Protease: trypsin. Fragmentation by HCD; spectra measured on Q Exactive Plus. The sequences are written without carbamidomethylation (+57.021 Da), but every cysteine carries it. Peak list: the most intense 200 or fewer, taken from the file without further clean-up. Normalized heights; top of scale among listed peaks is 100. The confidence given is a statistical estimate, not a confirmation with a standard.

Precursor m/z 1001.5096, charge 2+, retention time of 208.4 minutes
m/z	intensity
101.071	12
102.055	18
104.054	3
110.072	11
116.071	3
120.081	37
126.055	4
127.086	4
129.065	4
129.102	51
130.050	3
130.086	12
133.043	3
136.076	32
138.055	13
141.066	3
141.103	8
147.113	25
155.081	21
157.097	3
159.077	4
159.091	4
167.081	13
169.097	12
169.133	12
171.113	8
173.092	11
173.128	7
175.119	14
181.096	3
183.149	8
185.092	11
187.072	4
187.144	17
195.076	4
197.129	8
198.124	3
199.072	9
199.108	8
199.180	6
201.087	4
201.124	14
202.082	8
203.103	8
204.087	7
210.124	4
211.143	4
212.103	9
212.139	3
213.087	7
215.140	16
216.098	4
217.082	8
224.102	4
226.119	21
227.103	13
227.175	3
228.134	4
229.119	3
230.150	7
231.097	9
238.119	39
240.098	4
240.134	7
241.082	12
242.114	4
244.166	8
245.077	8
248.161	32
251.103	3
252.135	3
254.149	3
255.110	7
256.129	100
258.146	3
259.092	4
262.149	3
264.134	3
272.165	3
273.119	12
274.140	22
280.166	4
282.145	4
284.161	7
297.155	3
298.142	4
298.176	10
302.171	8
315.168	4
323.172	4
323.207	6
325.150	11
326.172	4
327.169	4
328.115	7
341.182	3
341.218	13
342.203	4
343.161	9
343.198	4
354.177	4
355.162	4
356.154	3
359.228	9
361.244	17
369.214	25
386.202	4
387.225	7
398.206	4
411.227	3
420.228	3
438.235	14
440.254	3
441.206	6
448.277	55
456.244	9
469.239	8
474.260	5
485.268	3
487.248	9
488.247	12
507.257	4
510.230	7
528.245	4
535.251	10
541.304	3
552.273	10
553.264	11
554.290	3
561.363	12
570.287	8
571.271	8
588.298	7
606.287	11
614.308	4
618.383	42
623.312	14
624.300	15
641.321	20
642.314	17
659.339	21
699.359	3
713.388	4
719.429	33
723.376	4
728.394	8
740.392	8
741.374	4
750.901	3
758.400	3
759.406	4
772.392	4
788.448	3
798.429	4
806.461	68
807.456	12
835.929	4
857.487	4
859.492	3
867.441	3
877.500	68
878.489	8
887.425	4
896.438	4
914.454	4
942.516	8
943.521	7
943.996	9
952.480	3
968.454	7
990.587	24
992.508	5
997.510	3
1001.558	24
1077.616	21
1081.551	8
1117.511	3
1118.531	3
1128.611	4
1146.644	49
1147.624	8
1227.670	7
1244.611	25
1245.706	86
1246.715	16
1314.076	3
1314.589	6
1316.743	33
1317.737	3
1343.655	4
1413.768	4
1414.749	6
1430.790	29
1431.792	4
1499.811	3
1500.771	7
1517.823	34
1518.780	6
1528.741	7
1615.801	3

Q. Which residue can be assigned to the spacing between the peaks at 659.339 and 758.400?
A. Gap of 99.061 observed, consistent with residue mass 99.068 for valine (V).

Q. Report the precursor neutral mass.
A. 2001.005 Da, from (m/z − 1.00728) × 2.

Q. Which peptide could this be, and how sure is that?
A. ATTLSNAVS[Phospho]SLASTGLSLTK, good

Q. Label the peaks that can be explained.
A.
147.113  y1
248.161  y2
361.244  y3
448.277  y4
561.363  y5
618.383  y6
719.429  y7
806.461  y8
877.500  y9
990.587  y10
1077.616  y11
1244.611  y12
1615.801  y16
173.092  b2
274.140  b3
387.225  b4
474.260  b5
588.298  b6
659.339  b7
758.400  b8
129.102  y1-H2O
130.086  y1-NH3
230.150  y2-H2O
788.448  y8-H2O
859.492  y9-H2O
1146.644  y12-H3PO4
1245.706  y13-H3PO4
1316.743  y14-H3PO4
1430.790  y15-H3PO4
1517.823  y16-H3PO4
759.406  y16-H3PO4 2+
155.081  b2-H2O
256.129  b3-H2O
369.214  b4-H2O
456.244  b5-H2O
570.287  b6-H2O
571.271  b6-NH3
641.321  b7-H2O
642.314  b7-NH3
740.392  b8-H2O
741.374  b8-NH3
914.454  b10-H3PO4
359.228  a4
992.508  precursor-H2O 2+
141.066  internal AS-H2O
159.077  internal AS
171.113  internal AV
173.128  internal LS-CO
185.092  internal TT-H2O
187.144  internal TL-CO
197.129  internal TL-H2O
201.124  internal LS
202.082  internal SN
203.103  internal TT
215.140  internal TL
240.134  internal GLS-H2O
255.110  internal SNA-H2O
258.146  internal GLS
273.119  internal SNA
284.161  internal TLS-H2O
297.155  internal LSN-H2O
302.171  internal TLS
315.168  internal LSN
386.202  internal LSNA
1246.715  y13-H3PO4 13C
1317.737  y14-H3PO4 13C
1431.792  y15-H3PO4 13C

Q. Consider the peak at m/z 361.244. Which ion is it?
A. m/z 361.244 corresponds to y3, i.e. the last 3 residues (LTK), charge 1+.